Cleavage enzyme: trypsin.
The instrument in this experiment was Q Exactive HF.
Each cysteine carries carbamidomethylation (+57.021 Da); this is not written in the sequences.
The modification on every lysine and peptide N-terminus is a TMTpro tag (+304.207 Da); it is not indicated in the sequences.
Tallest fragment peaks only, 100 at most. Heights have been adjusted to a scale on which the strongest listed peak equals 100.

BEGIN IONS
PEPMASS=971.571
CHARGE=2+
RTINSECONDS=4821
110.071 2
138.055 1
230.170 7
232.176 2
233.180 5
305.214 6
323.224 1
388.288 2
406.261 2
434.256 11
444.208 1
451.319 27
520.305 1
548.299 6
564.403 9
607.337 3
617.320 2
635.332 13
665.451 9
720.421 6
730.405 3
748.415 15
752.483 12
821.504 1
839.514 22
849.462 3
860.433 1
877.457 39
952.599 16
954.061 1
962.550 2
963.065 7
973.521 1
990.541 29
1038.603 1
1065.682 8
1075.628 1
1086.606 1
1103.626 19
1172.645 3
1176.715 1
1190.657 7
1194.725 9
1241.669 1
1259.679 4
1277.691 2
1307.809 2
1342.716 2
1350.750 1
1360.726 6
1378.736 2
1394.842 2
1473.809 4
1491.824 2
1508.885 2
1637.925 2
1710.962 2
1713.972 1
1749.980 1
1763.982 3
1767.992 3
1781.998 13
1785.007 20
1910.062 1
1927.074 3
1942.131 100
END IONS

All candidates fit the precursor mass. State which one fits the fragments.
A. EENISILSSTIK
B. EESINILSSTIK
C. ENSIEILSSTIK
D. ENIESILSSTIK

C, i.e. ENSIEILSSTIK. The matched b and y ions number 16 for A, 16 for B, 22 for C and 18 for D.

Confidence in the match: 0.99
Marked peaks:
305.214 → intact tag
406.261 → a1
434.256 → b1
444.208 → internal NSIE
451.319 → y1
520.305 → a2
548.299 → b2
564.403 → y2
607.337 → a3
617.320 → b3-H2O
635.332 → b3
665.451 → y3
720.421 → a4
730.405 → b4-H2O
748.415 → b4
752.483 → y4
821.504 → y5-H2O
839.514 → y5
849.462 → a5
860.433 → b5-NH3
877.457 → b5
952.599 → y6
962.550 → a6
963.065 → p-NH3++
973.521 → b6-NH3
990.541 → b6
1065.682 → y7
1075.628 → a7
1086.606 → b7-NH3
1103.626 → b7
1172.645 → b8-H2O
1176.715 → y8-H2O
1190.657 → b8
1194.725 → y8
1259.679 → b9-H2O
1277.691 → b9
1307.809 → y9
1350.750 → a10
1360.726 → b10-H2O
1378.736 → b10
1394.842 → y10
1473.809 → b11-H2O
1491.824 → b11
1508.885 → y11
1942.131 → p